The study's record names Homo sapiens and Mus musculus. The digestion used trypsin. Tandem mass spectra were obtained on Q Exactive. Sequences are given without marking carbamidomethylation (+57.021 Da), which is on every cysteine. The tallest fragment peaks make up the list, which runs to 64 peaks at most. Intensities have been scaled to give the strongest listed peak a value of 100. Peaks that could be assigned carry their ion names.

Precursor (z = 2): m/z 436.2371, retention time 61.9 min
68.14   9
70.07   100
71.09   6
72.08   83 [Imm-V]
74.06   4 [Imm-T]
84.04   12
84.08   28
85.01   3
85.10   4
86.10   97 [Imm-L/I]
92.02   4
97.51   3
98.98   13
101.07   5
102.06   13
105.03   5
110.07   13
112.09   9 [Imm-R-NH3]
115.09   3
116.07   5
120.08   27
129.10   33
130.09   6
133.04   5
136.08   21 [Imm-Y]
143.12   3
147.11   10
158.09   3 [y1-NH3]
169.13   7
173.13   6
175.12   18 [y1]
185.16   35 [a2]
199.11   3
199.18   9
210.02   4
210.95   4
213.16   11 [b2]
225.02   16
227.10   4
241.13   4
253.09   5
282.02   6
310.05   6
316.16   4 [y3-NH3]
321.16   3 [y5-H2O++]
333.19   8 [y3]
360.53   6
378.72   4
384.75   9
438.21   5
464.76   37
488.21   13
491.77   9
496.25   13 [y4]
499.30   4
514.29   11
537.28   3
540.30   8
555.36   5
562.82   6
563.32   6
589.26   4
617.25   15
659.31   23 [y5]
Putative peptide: VLYYTGR
P(correct): 95%
Modifications: none
Precursor error: -0.4 ppm
Bonds covered: 4 of 6
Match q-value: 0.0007
Stretches of unproven order: V1-L2, T5-G6